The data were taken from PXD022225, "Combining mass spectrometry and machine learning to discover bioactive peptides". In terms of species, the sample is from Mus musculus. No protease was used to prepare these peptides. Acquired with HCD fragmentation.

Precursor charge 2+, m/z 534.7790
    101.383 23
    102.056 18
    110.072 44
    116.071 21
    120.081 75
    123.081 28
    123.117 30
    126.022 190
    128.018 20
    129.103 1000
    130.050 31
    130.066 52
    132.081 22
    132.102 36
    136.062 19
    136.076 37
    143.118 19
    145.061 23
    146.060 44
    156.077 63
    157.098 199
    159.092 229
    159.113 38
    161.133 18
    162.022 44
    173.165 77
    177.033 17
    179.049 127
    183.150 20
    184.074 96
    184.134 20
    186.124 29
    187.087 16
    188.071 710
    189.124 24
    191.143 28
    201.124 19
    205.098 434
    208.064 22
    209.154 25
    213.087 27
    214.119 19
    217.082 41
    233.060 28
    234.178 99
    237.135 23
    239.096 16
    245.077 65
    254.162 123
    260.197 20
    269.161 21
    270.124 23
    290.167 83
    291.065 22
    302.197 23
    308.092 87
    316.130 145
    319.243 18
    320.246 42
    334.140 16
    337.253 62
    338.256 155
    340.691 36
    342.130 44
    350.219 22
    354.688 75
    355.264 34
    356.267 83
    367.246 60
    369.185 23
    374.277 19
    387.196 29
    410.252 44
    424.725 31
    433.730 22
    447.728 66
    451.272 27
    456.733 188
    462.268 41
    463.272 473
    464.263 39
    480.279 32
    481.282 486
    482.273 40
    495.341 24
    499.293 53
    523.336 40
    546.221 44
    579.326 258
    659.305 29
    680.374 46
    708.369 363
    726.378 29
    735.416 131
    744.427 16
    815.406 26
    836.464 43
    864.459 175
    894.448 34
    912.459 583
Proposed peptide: GVPRLPDEW (prob. 0.99)
PTMs: none
Elemental formula: C49H73N13O14
Calculated monoisotopic mass: 1067.5400 Da
Precursor error: +3.2 ppm
Intensity explained: 47%
Cleavages seen: 6 of 8
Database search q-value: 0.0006
Residues the ladder does not order: G1-V2, P6-D7
Peak annotations: 205.098 y1 | 334.140 y2 | 546.221 y4 | 659.305 y5 | 815.406 y6 | 912.459 y7 | 456.733 y7++ | 157.098 b2 | 410.252 b4 | 523.336 b5 | 735.416 b7 | 864.459 b8 | 187.087 y1-H2O | 316.130 y2-H2O | 894.448 y7-H2O | 447.728 y7-H2O++ | 129.103 a2 | 495.341 a5 | 836.464 a8 | 342.130 int PDE | 367.246 int PRL | 482.273 int RLPD | 579.326 int PRLPD | 708.369 int PRLPDE | 102.056 imm(E) | 159.092 imm(W)